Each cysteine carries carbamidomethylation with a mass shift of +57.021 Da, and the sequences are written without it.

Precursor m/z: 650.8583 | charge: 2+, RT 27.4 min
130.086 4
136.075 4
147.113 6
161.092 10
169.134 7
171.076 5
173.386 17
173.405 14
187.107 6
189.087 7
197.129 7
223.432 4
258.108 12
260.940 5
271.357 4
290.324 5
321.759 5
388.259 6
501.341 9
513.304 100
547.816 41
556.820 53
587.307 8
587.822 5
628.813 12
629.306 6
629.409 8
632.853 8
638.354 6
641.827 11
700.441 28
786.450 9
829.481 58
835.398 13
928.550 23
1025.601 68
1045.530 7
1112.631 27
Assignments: 130.09 is y1-NH3, 147.11 is y1, 161.09 is a2, 169.13 is int PV-CO, 171.08 is b2-H2O, 189.09 is b2, 197.13 is int PV, 258.11 is b3-H2O, 388.26 is y3, 501.34 is y4, 513.30 is y9++, 547.82 is y10-H2O++, 556.82 is y10++, 638.35 is int PVEAQL, 700.44 is y6, 829.48 is y7, 928.55 is y8, 1025.60 is y9, 1112.63 is y10
Putative peptide: TSSPVEAQLLQK, 99%
Modified residues: none
Theoretical neutral mass: 1299.7034 Da
Precursor error: -1.1 ppm
Bonds covered: 8 of 11
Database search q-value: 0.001
Protein match: Multiple sugar-binding protein (msmE, A0A0D8FU92)
Protein positions: 9-20
Taxon: Ferrimicrobium acidiphilum
Observed mass: 1299.702 Da

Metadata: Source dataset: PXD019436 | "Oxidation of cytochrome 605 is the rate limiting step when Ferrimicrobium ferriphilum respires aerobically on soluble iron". The biological source of the sample is Ferrimicrobium acidiphilum DSM 19497. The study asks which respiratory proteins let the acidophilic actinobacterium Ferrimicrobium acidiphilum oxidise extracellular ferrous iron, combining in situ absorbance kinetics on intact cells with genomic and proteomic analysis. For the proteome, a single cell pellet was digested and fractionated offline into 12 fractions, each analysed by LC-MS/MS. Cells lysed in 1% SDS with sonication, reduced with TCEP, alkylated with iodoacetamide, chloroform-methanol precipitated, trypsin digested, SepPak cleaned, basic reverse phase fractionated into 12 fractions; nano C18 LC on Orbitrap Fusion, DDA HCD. The peptides come from proteins digested with trypsin. Instrument: Orbitrap Fusion (fragmentation by HCD).